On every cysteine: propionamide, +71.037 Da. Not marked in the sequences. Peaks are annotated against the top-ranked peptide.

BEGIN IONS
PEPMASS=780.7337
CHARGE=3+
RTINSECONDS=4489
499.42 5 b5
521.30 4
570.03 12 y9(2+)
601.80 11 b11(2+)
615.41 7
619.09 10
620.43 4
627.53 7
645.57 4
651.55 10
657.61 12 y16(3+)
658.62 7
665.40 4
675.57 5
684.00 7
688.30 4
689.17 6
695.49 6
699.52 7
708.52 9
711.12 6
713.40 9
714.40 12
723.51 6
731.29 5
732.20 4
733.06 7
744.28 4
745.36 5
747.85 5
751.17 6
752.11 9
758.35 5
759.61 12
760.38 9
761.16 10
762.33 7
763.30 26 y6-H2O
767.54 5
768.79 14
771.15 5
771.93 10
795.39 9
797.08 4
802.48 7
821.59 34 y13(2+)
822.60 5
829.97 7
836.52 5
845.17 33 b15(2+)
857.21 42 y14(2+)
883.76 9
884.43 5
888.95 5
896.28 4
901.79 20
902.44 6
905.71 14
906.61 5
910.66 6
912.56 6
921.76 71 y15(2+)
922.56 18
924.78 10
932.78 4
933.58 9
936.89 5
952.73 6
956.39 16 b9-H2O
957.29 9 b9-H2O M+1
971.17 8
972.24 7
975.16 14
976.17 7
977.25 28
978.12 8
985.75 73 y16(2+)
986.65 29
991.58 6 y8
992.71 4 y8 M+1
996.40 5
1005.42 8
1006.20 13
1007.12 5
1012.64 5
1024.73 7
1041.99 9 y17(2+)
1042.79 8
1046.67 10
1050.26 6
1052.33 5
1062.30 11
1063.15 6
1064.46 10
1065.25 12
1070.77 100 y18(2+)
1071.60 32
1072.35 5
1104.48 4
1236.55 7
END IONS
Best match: SLGLQEAFQEVFPIESFDKR (0.99)
Modified residues: none

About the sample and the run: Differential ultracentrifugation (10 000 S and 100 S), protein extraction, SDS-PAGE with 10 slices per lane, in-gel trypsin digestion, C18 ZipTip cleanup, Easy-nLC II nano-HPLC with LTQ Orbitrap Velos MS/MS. Digestion of the proteins employed trypsin. Tandem mass spectra were obtained on LTQ Orbitrap Velos by means of CID fragmentation. Fragment m/z values are accurate only to about 0.5.